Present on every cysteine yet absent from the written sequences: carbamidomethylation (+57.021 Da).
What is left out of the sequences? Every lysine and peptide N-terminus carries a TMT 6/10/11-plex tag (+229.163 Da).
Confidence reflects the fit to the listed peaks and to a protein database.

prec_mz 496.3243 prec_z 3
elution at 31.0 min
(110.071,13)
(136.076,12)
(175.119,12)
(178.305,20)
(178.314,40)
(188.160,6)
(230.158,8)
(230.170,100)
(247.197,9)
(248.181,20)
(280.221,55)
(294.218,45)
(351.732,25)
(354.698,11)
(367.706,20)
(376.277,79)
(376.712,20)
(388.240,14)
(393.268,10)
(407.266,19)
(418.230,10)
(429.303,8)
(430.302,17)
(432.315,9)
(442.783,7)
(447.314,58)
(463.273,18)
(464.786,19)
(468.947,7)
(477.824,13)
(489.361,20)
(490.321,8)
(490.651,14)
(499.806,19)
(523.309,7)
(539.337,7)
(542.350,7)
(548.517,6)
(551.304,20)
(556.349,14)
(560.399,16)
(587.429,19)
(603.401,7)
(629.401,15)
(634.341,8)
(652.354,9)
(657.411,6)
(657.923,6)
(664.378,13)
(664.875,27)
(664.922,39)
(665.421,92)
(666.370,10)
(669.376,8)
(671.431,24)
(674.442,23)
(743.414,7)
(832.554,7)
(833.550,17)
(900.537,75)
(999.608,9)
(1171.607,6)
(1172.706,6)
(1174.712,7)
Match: KPEANIK
Probability: 99%
Not ruled out: none close
Modifications: only the fixed ones
Monoisotopic mass: 1485.9487 Da
Explained intensity: 36%
Bonds covered: 5 of 6
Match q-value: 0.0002
Measured neutral mass: 1485.951 Da
Residues whose order the peaks leave open: P2-E3
Matched peaks: 230.170: tag ion; 376.277: y_1; 900.537: y_6; 294.218: b_1 2+; 674.442: y_4; 489.361: y_2; 407.266: b_3 2+; 499.806: b_5 2+; 587.429: b_1; 556.349: b_6 2+; 490.651: precursor-NH3 3+; 490.321: precursor-H2O 3+; 603.401: y_3; 442.783: b_4 2+; 657.411: y_4-NH3

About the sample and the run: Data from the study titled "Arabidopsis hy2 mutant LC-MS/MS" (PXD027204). Species of origin: Arabidopsis thaliana. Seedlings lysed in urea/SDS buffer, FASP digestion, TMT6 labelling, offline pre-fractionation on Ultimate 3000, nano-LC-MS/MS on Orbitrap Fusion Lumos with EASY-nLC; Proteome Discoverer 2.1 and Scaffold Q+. Sample details: strain: Col-4; material: seedlings; genotype: wild type; medium: half-strength Murashige and Skoog, 1% sucrose, agar; fraction: 5. Proteins were cut into peptides with trypsin. Fragmentation was carried out by HCD, with Orbitrap Fusion Lumos as the instrument.